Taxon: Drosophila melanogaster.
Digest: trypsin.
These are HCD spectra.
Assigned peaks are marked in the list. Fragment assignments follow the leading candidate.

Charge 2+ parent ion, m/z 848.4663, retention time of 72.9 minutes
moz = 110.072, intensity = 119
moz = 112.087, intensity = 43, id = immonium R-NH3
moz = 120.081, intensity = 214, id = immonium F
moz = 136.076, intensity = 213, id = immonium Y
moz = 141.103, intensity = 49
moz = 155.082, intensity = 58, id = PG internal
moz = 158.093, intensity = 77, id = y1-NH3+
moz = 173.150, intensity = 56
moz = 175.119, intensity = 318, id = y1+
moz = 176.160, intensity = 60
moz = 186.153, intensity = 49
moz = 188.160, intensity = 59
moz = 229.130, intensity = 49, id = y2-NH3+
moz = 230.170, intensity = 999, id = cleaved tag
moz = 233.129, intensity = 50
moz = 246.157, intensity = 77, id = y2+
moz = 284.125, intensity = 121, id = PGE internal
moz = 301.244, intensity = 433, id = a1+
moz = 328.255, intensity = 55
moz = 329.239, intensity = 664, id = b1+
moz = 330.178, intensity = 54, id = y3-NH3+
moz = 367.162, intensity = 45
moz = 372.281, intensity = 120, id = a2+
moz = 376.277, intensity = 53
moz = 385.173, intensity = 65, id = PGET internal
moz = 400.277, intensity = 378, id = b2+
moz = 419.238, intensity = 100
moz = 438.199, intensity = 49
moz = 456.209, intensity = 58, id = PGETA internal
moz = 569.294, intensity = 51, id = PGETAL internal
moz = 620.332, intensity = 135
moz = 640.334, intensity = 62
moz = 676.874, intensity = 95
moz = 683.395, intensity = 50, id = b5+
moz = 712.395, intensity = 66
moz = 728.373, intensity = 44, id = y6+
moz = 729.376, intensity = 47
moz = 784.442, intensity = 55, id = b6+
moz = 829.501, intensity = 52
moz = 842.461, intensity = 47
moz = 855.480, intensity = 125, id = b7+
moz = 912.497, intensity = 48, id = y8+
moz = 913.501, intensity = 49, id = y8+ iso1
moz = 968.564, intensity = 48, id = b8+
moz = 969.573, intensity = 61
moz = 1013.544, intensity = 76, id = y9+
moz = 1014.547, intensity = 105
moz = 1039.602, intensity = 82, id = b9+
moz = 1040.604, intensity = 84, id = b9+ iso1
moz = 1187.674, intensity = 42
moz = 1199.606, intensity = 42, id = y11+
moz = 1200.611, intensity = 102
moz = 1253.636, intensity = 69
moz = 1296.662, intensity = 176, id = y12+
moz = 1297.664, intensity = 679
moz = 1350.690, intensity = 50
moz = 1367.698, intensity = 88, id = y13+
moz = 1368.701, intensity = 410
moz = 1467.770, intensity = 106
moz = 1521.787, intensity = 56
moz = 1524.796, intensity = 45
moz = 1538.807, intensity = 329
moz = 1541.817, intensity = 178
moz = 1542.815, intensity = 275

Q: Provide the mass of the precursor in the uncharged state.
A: Subtract 1.00728 from the m/z and multiply the result by 2: 1694.918 Da.

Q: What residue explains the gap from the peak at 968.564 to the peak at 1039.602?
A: Subtraction gives 71.038, which matches the residue mass of alanine (A) (71.037).

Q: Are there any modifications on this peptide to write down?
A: Yes. Modification(s): a TMT 6/10/11-plex tag on the N-terminus.

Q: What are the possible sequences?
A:
1) [TMT6plex]-VAPGETALAFYTAR, 0.99